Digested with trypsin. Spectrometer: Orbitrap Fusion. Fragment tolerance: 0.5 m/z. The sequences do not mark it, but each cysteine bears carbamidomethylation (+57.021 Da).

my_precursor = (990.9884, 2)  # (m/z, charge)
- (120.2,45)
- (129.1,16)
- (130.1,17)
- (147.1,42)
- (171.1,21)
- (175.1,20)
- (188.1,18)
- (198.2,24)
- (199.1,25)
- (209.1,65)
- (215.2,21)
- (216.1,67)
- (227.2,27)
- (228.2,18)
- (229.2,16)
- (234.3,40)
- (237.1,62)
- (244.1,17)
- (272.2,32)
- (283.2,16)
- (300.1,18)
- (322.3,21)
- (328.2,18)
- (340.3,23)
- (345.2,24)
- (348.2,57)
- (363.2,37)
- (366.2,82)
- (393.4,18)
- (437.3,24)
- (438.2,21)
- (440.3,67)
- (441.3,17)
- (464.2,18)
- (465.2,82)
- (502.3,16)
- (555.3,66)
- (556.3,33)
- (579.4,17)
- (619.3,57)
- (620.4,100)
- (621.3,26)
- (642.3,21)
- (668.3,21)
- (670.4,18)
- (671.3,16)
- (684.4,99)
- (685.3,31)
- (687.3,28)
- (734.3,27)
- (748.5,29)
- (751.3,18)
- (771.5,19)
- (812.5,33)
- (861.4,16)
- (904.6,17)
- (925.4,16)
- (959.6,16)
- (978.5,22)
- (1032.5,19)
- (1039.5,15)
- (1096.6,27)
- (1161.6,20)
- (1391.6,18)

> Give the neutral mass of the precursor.
1979.962 Da, which is the difference m/z − 1.00728 multiplied by 2.

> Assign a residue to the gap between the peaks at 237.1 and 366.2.
The spacing of 129.1 matches glutamate (E), whose residue mass is 129.0.

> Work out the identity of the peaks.
y1 +K at 147.1, y3 +M(ox)V at 393.4, y4 +A at 464.2, y5 +D at 579.4, y7 +GD at 751.3, y9 +QV at 978.5, b2 +HV at 237.1, b3 +E at 366.2, b4 +V at 465.2, b8 at 904.6, y1-H2O at 129.1, y1-NH3 at 130.1, y7-NH3 at 734.3, b3-H2O at 348.2, a2 at 209.1, a4 at 437.3

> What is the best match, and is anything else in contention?
HVEVPDQVVQVGDDAM(ox)VK
Match confidence: 99%
Competing matches: none found

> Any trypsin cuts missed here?
Count: 0.